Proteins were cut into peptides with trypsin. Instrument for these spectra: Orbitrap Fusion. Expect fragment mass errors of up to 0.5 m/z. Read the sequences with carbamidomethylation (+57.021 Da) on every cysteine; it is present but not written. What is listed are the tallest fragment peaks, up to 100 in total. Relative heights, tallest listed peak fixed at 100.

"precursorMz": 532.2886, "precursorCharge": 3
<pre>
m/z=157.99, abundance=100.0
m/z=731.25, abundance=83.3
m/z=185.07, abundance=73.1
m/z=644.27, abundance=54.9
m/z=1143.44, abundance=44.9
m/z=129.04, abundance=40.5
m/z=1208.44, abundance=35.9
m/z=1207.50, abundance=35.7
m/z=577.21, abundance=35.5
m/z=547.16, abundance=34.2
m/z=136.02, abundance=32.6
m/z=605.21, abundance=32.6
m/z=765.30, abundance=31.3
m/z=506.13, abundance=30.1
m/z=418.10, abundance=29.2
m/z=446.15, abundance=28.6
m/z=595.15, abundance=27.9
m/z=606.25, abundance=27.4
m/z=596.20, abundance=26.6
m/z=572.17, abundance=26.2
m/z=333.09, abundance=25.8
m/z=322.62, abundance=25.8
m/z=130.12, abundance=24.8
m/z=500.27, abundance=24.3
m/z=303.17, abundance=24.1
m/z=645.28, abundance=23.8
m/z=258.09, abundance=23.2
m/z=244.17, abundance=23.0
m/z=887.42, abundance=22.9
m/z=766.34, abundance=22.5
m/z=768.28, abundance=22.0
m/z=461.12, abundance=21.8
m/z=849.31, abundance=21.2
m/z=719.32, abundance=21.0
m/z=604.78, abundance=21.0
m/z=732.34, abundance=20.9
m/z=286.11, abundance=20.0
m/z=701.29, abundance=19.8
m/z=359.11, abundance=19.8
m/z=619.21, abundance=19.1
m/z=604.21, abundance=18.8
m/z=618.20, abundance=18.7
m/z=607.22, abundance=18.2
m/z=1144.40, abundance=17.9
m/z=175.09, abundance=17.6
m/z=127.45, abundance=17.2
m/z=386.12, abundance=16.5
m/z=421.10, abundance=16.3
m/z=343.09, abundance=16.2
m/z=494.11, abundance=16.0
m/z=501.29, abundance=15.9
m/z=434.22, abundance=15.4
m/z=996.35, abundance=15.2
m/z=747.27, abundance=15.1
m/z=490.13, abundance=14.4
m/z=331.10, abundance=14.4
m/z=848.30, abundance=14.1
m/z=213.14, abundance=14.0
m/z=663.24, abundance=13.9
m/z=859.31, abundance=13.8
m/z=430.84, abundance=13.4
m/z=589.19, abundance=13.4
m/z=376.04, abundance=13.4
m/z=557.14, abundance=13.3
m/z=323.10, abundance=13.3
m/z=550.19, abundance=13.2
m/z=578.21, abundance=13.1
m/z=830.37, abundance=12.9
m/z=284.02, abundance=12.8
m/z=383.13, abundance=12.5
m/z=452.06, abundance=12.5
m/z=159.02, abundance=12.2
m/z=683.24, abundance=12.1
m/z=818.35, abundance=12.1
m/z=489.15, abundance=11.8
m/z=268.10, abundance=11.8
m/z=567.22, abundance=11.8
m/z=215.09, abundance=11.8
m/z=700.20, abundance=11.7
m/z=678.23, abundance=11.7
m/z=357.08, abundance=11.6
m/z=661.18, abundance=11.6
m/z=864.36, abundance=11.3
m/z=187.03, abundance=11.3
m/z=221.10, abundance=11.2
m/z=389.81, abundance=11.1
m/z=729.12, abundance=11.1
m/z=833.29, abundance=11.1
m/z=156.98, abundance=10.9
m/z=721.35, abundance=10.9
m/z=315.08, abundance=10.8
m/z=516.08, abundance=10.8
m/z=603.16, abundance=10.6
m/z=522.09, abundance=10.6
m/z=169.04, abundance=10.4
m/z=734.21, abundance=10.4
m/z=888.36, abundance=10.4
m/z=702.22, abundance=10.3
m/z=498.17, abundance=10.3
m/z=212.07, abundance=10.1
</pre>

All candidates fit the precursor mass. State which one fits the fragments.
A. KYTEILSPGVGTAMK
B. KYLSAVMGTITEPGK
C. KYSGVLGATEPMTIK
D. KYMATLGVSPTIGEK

Best fit: D
Matches among the b and y ions: 6 for A, 4 for B, 6 for C and 16 for D.

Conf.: near certain
Interpreted peaks: 129.04: y1-18 | 136.02: Y immonium | 212.07: b3^2 | 258.09: y2-18 | 315.08: y3-18 | 333.09: y3 | 383.13: b7^2 | 446.15: y4 | 494.11: b4 | 547.16: y5 | 577.21: b5-18 | 595.15: b5 | 644.27: y6 | 645.28: y6 isotope | 731.25: y7 | 732.34: y7 isotope | 747.27: b7-18 | 765.30: b7 | 830.37: y8 | 864.36: b8 | 887.42: y9 | 888.36: y9 isotope